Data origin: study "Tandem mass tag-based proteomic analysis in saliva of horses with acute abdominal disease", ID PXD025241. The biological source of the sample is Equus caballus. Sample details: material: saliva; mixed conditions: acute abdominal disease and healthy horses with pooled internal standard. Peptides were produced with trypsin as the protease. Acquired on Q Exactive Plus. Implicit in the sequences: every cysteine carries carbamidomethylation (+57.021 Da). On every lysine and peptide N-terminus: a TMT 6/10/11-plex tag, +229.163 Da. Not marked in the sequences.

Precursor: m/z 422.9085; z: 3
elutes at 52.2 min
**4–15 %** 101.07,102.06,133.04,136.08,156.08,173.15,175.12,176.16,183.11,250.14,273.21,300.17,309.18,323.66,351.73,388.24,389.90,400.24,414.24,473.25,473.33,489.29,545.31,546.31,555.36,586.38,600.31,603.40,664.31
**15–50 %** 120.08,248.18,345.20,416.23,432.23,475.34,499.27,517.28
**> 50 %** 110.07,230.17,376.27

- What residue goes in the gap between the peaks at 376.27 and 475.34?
  Gap of 99.07 observed, consistent with residue mass 99.07 for valine (V).

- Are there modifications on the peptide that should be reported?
  Yes. What should be reported: oxidation on M4.

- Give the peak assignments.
  376.27 -> y1, 475.34 -> y2, 603.40 -> y3, 345.20 -> b1, 416.23 -> b2, 517.28 -> b3, 664.31 -> b4, 586.38 -> y3-NH3, 499.27 -> b3-H2O, 600.31 -> b4-CH4SO, 388.24 -> a2, 489.29 -> a3, 101.07 -> Q immonium, 230.17 -> tag ion

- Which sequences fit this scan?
  - DATM(+15.99)QVK (0.99)